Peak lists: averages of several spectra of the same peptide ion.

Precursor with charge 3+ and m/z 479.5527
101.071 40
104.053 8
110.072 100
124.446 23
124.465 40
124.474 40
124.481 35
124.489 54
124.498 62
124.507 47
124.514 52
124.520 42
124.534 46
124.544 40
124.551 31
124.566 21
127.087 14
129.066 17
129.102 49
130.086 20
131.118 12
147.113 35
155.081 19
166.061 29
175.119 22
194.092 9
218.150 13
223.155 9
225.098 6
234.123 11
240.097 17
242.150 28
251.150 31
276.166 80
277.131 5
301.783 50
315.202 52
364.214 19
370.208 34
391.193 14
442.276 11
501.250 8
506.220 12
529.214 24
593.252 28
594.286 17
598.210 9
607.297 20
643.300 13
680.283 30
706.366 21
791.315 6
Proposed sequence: LQQMQQSSDDTR
Posterior probability: 99%
Modified residues: none
Explained intensity: 21%
Backbone bonds with an ion: 9 of 11
Residues the ladder does not order: L1-Q2
Peak labels: imm Q (101.07), imm M (104.05), y1 (175.12), b2 (242.15), y2 (276.17), b3 (370.21), y3 (391.19), b4 (501.25), y4 (506.22), y5 (593.25), y6 (680.28), y7-NH3 (791.32)

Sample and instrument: This one is from Escherichia coli. The fragments were produced by HCD.